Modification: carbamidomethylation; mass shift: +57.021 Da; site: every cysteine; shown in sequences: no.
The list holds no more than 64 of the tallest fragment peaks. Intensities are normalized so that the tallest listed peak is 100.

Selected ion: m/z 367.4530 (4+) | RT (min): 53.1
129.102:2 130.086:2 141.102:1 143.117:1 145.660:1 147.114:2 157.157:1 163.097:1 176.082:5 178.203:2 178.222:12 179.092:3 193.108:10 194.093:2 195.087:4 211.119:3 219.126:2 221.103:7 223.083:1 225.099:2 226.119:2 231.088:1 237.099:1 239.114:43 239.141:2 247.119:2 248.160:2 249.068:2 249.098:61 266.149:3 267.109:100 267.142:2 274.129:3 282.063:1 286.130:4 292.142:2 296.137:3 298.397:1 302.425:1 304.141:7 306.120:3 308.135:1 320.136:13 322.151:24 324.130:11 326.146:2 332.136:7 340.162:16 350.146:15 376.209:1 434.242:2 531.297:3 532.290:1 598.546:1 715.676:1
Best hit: FPQIK[GG]AHPWTK
Confidence in the match: good
PTMs: a diglycine remnant of ubiquitin on K5
Elemental formula: C70H103N19O16
Theoretical neutral mass: 1465.7830 Da
Cleavages seen: 4 of 10
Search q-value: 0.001
Ion assignments:
129.102	y1-H2O+
130.086	y1-NH3+
147.114	y1+
248.160	y2+
266.149	y4++
434.242	y3+
531.297	y4+

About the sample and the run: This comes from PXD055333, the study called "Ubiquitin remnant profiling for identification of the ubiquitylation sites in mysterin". The sample was prepared from Homo sapiens. The study maps ubiquitylation sites in the ubiquitin ligase mysterin by ubiquitin remnant (K-ε-GG) profiling. HEK293T cells transiently expressed FLAG-tagged wild-type mysterin or its RING finger, RZ finger, ATPase, or combined mutants, or an empty mock control, each in duplicate. Sample conditions: strain: HEK293T; material: cells; genotype: mysterin wild type overexpression; extract: K-ε-GG ubiquitin remnant peptide enrichment. Protein digestion was performed with trypsin. Instrument: Orbitrap Fusion Lumos (fragmentation by HCD).